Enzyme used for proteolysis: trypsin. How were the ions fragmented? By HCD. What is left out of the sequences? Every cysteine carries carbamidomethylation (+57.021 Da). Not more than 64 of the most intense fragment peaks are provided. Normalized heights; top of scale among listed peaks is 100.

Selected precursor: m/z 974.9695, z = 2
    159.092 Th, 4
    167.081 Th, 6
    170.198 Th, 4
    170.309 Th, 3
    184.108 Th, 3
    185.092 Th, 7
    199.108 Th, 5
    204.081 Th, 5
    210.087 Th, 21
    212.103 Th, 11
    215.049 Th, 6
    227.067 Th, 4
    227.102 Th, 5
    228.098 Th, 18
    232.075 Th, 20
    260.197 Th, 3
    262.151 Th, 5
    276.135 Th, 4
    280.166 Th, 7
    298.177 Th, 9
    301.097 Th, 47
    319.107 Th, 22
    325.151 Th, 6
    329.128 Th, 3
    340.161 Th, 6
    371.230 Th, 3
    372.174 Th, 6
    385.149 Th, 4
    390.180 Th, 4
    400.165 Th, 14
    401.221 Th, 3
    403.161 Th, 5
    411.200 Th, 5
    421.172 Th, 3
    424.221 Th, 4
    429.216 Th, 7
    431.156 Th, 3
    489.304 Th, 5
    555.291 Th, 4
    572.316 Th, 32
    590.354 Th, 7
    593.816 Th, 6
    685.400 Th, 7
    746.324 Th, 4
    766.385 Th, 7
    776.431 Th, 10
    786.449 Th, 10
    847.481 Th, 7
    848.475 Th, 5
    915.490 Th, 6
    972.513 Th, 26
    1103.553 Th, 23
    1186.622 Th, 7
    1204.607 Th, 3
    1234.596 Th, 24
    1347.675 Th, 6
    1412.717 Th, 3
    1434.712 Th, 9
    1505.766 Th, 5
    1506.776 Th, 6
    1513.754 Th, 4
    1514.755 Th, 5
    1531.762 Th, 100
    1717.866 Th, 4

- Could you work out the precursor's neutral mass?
  Neutral mass = 2 × (m/z − 1.00728) = 1947.924 Da.

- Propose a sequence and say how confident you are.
  1. ACSVPSLMMGETLPNVSR (high)

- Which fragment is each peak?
  167.08: internal-PS-H2O | 184.11: internal-PN-CO | 185.09: internal-PS | 204.08: a2 | 212.10: internal-PN | 232.08: b2 | 262.15: y2 | 280.17: internal-PSL-H2O | 298.18: internal-PSL | 301.10: b3-H2O | 319.11: b3 | 400.17: b4-H2O | 429.22: internal-PSLM | 555.29: y5-NH3 | 572.32: y5 | 685.40: y6 | 766.39: y14²⁺ | 786.45: y7 | 915.49: y8 | 972.51: y9 | 1103.55: y10 | 1234.60: y11 | 1347.68: y12 | 1434.71: y13 | 1513.75: y14-H2O | 1514.76: y14-H2O+i | 1531.76: y14 | 1717.87: y16

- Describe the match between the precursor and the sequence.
  The error is +1.4 ppm relative to the theoretical m/z of 974.9681.

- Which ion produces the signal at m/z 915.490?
  The ion at m/z 915.490 is y8, corresponding to the last 8 residues (ETLPNVSR), charge 1+.

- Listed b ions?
  b2 and b3.